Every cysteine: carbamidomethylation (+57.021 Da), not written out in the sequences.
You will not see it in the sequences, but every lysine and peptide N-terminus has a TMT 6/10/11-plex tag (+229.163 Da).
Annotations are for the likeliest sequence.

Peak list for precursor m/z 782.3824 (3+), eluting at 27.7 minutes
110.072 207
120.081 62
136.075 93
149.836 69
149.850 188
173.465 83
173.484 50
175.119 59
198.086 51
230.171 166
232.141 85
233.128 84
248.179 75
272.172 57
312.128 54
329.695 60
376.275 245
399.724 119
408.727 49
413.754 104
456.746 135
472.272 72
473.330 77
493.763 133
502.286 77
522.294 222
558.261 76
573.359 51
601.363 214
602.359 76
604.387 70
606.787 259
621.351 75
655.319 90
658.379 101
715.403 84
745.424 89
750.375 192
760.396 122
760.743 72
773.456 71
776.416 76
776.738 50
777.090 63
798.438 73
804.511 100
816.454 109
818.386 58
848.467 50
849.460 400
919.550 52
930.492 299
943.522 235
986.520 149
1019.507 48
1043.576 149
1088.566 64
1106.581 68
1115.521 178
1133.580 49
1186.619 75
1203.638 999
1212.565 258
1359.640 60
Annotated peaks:
* 175.12 = y1
* 232.14 = y2
* 558.26 = y5
* 655.32 = y6
* 818.39 = y7
* 1115.52 = y10
* 1212.57 = y11
* 606.79 = y11++
* 1359.64 = y12
* 621.35 = b3
* 750.38 = b4
* 849.46 = b5
* 986.52 = b6
* 493.76 = b6++
* 1133.58 = b7
* 110.07 = imm H
* 120.08 = imm F
* 136.08 = imm Y
* 230.17 = tag ion
Possible peptides:
- LYDEVHFPPAEYPNPDGR	99%
Modifications: only the fixed ones
Molecular formula: C105[13C]4H154N25[15N]O32
Error: -3.1 ppm
Explained intensity: 33%
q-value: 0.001
Protein match: Intraflagellar transport protein 144 (IFT144, A9XPA7)
Residues: 46-63
Protein's organism: Chlamydomonas reinhardtii
Measured neutral mass: 2344.125 Da
Stretches of unproven order: L1-D3, P9-E11, N14-D16

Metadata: The sample is from Chlamydomonas reinhardtii. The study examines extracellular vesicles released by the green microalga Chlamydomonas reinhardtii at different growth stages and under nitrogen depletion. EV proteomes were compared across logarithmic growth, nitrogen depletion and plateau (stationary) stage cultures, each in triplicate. Sample details: material: extracellular vesicles from culture medium. Digestion: trypsin. The instrument was Orbitrap Fusion, and the fragmentation method was HCD.